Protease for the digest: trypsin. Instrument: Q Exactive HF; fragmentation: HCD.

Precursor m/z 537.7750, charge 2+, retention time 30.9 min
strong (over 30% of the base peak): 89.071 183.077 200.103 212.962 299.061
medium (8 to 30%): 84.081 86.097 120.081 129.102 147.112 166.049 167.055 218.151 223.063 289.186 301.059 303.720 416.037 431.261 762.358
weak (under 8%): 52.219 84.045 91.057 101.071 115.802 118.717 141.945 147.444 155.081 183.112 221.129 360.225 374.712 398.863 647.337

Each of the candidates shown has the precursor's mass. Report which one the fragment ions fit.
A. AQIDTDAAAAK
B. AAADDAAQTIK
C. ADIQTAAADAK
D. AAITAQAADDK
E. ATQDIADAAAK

A; AQIDTDAAAAK. Matches (b and y ions) = 8 for A, 1 for B, 3 for C, 1 for D and 4 for E.

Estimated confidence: 99%
Marked peaks: b_2 (200.103) | b_2-NH3 (183.077) | y_3 (289.186) | imm. L/I (86.097) | y_5 (431.261) | y_1-H2O (129.102) | imm. K-NH3 (84.081) | y_8 (762.358) | y_2 (218.151) | y_1 (147.112) | y_7 (647.337) | imm. Q-NH3 (84.045) | y_4 (360.225) | imm. Q (101.071)